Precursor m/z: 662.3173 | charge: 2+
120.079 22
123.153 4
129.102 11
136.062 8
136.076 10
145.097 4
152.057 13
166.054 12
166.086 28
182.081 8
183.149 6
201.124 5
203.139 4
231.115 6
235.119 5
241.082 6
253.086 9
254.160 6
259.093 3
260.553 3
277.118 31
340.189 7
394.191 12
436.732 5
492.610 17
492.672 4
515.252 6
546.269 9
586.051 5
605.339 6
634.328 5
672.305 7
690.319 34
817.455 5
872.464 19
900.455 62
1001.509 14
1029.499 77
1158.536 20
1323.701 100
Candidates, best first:
1) RPYESGPLEEF - very strong
Modified residues: none | Elemental formula: C60H86N14O20 | Calculated monoisotopic mass: 1322.6143 Da | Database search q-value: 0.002 | From protein: 85/88 kDa calcium-independent phospholipase A2 (PLA2G6, O60733) | Order not fixed by the main ion series: R1-P2, Y3-E4, S5-G6
Fragment assignments:
166.086  y1
254.160  b2
546.269  b4
690.319  b6
394.191  b7^2+
900.455  b8
1029.499  b9
515.252  b9^2+
1158.536  b10
277.118  y2-H2O
672.305  b6-H2O
872.464  a8
1001.509  a9
241.082  EE-H2O internal
259.093  EE internal
120.079  immonium F
136.076  immonium Y

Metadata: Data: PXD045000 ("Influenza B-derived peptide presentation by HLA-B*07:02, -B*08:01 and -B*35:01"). Species of origin: Homo sapiens. Cryomilled cell lysis, HLA-I immunoaffinity purification with W6/32, acid elution, RP-HPLC fractionation pooled into 9 pools, iRT peptides spiked; DDA LC-MS/MS on Q Exactive Plus. The sample: strain: C1R.B*35:01; material: B-lymphoblastoid cells; genotype: transfected with HLA-B*35:01; treatment: uninfected; extract: HLA class I peptides immunopurified with W6/32 antibody; fraction: pool 2. Protease: none.